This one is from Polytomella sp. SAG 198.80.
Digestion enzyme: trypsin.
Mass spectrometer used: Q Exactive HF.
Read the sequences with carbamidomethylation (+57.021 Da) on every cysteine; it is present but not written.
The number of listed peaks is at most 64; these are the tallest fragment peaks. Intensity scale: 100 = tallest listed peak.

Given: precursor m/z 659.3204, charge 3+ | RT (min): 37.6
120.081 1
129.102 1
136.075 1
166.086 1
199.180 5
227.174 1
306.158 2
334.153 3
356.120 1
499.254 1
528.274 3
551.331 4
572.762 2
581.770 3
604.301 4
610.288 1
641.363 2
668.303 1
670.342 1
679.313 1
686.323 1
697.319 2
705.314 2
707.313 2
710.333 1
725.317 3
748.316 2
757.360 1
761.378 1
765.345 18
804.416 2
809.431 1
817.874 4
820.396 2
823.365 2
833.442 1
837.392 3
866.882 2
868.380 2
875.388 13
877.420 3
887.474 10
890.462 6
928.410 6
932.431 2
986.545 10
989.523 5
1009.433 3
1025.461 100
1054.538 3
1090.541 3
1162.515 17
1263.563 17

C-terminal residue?
The residue is arginine (R).

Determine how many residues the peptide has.
16 amino acid residues.

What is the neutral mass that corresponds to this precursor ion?
A neutral mass of 1974.939 Da follows from (m/z − 1.00728) × 3.

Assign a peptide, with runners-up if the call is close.
- LIDNGSITHPYPFCWR (confidence 0.99)

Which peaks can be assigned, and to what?
1025.461 (y7) | 765.345 (y5) | 1162.515 (y8) | 1263.563 (y9) | 875.388 (y14(2+)) | 928.410 (y6) | 199.180 (a2) | 817.874 (y13(2+)) | 581.770 (y8(2+)) | 748.316 (y5-NH3) | 866.882 (y14-NH3(2+)) | 120.081 (imm(F)) | 227.174 (b2) | 136.075 (imm(Y))